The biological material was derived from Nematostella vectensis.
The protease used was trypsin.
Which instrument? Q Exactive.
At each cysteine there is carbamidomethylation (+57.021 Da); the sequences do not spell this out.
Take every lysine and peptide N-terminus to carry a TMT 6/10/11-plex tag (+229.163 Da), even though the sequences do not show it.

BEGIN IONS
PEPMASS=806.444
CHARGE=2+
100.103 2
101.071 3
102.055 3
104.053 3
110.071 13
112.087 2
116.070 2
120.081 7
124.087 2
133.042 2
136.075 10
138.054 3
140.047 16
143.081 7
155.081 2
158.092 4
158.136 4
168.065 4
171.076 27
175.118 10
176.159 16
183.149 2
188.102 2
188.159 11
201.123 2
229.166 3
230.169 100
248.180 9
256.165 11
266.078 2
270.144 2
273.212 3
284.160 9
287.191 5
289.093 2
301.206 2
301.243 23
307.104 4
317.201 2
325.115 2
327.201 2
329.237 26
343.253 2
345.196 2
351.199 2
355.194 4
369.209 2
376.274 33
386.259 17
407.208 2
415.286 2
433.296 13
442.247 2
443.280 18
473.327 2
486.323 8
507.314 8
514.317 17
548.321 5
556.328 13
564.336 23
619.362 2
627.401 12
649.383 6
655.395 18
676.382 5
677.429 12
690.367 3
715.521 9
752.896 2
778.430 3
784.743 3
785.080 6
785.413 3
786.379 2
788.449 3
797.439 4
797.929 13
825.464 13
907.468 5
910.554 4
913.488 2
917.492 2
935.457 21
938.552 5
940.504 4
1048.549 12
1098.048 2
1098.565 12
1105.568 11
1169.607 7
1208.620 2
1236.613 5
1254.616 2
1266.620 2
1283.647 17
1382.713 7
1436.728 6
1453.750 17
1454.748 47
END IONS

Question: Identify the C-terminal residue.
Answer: Lysine, symbol K.

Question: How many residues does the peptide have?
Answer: Number of residues: 10.

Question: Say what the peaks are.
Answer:
102.055 → immonium E
104.053 → immonium M
136.075 → immonium Y
230.169 → whole tag
301.243 → a1
329.237 → b1
376.274 → y1
415.286 → a2
443.280 → b2
486.323 → a3
507.314 → y2
514.317 → b3
564.336 → y3
788.449 → y5-18
797.439 → p-18(2+)
797.929 → p-17(2+)
907.468 → a6
917.492 → y6-18
935.457 → b6
1048.549 → b7
1098.565 → y7
1105.568 → b8
1169.607 → y8
1208.620 → a9
1236.613 → b9
1266.620 → y9-17
1283.647 → y9

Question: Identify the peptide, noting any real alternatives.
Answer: VNAYEELGMK, probability 0.99